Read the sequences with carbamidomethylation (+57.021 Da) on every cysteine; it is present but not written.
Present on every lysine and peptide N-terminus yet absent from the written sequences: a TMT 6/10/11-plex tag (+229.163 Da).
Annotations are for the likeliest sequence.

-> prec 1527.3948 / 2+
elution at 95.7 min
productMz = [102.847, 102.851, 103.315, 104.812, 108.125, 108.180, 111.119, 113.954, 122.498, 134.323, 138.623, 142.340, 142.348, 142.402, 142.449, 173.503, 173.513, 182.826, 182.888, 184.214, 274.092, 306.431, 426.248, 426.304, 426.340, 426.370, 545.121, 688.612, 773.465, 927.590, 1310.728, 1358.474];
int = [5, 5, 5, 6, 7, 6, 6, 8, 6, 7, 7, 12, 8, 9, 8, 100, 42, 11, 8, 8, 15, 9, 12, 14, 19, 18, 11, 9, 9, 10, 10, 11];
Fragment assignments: {"b5": 927.590}
Candidate: GPVSKYSQAVPAVTEGPIPEVLK 60%; another sequence or form 40%

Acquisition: Taxon: Homo sapiens. Recorded for this sample: material: pituitary tumour tissue; clinical group: non-functioning pituitary tumour; extract: TiO2 phosphopeptide enrichment; tmt channels: non-invasive/non-recurrent (126), invasive (127, 129), recurrent (130); fraction: bRPLC fraction 12. The proteins had been digested by trypsin. Peptides were fragmented with HCD and the spectra were recorded on LTQ Orbitrap.